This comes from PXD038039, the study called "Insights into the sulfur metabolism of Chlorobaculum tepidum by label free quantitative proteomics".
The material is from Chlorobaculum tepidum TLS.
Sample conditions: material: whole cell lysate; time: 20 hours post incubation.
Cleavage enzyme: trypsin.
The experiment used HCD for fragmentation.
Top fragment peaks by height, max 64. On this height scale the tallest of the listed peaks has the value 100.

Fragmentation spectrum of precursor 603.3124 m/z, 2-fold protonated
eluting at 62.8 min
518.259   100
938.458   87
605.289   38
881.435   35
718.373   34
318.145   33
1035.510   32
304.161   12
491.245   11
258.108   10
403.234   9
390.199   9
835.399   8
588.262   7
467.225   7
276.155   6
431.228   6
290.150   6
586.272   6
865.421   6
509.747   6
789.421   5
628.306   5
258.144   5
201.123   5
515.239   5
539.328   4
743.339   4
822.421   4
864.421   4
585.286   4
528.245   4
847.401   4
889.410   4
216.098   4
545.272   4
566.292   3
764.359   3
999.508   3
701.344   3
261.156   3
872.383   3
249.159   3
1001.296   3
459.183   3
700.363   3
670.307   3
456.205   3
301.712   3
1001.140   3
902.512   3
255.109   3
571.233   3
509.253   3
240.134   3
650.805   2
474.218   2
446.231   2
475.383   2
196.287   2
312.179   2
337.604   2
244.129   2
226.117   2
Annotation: internal-NT = 216.098, y2-H2O = 258.144, y2 = 276.155, internal-PGY = 318.145, y3 = 390.199, internal-PGYI = 431.228, internal-NTNE = 459.183, y4-NH3 = 474.218, y4 = 491.245, y9-H2O 2+ = 509.253, y9-NH3 2+ = 509.747, y9 2+ = 518.259, internal-PGYIN = 545.272, y5-NH3 = 588.262, y5 = 605.289, y6-H2O = 700.363, y6-NH3 = 701.344, y6 = 718.373, y7 = 881.435, y8 = 938.458, y9 = 1035.510
Likeliest peptide: AVPGYINTNEK
Assignment confidence: 0.99
Explained intensity: 71%
Protein: Polysulfide reductase, subunit A, putative (CT0496, Q8KF36)
Residues: 336-346
Protein's organism: Chlorobaculum tepidum